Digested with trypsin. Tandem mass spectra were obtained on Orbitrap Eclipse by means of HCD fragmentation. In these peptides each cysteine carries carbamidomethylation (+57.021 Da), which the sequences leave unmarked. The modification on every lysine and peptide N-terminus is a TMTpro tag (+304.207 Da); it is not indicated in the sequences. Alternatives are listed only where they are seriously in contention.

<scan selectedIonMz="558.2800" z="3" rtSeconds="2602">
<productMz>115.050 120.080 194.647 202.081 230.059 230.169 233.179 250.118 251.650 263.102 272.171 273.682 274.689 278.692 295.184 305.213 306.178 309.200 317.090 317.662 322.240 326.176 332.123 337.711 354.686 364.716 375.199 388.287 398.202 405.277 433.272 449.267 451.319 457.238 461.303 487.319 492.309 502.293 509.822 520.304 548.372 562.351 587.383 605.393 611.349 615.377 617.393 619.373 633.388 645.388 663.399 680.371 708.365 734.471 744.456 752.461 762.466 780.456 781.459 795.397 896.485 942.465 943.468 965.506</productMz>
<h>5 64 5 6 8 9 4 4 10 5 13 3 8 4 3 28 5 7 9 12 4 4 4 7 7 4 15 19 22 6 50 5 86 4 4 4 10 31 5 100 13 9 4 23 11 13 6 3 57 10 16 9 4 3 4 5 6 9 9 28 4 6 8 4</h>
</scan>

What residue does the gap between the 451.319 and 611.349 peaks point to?
The spacing comes out at 160.030. That corresponds to cysteine (C) with carbamidomethylation, residue mass 160.031.

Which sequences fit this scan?
- QSLFDS[+79.9663]CK - high, 99%

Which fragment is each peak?
120.080 immonium F, 263.102 int(FD), 305.213 whole tag, 306.178 y2^2, 398.202 y4-98^2, 405.277 a1, 433.272 b1, 451.319 y1, 492.309 a2, 502.293 b2-18, 520.304 b2, 605.393 a3, 611.349 y2, 615.377 b3-18, 633.388 b3, 680.371 y3-98, 752.461 a4, 780.456 b4, 795.397 y4-98, 942.465 y5-98

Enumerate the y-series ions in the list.
y1 and y2.

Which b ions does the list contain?
b1, b2, b3 and b4.

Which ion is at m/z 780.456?
Assignment for m/z 780.456: b4, i.e. the first 4 residues (QSLF), charge 1+.

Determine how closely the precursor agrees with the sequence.
Compared with the calculated m/z (558.2802), the error amounts to -0.4 ppm.